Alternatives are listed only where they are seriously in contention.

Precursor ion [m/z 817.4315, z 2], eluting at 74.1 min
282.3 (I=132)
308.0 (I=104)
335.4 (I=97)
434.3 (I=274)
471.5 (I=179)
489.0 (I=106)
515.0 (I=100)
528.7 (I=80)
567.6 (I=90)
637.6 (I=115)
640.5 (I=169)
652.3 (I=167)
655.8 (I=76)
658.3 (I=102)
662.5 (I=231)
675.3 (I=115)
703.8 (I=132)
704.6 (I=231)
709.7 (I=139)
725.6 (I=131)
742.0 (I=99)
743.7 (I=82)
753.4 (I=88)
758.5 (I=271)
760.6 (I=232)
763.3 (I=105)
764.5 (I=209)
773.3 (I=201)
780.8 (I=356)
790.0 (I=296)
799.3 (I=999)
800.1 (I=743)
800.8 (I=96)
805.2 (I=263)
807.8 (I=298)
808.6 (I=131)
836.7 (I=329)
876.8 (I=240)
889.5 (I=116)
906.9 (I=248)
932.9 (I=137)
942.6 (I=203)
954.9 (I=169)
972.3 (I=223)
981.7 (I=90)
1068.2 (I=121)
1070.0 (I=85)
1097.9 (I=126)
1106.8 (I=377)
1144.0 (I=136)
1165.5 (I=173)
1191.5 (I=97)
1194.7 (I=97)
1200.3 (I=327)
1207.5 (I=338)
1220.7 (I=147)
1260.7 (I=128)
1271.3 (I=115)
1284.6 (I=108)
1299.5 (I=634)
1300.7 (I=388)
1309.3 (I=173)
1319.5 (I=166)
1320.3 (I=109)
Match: AIELTDDLTDIVSTK [99%]
Share of listed intensity explained: 24%
Bond coverage: 8 of 14
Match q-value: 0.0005
From protein: Cellobiose phosphorylase (SAMN02745229_02957, A0A1M6AGA5)
Residues: 342-356
Taxon: Butyrivibrio fibrisolvens
Neutral mass: 1632.848 Da
Stretches of unproven order: A1-I2, E3-L4, D10-I11, S13-K15
Annotation: y3 335.4, y4 434.3, y6 662.5, y13(2+) 725.6, b7 758.5, y7 763.3, y8 876.8, y10 1106.8, y11 1207.5, b12 1299.5, b12 isotope 1300.7

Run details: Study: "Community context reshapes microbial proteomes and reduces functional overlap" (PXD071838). Proteolysis was carried out with trypsin. The fragmentation method was CID. Fragment m/z values are accurate only to about 0.5.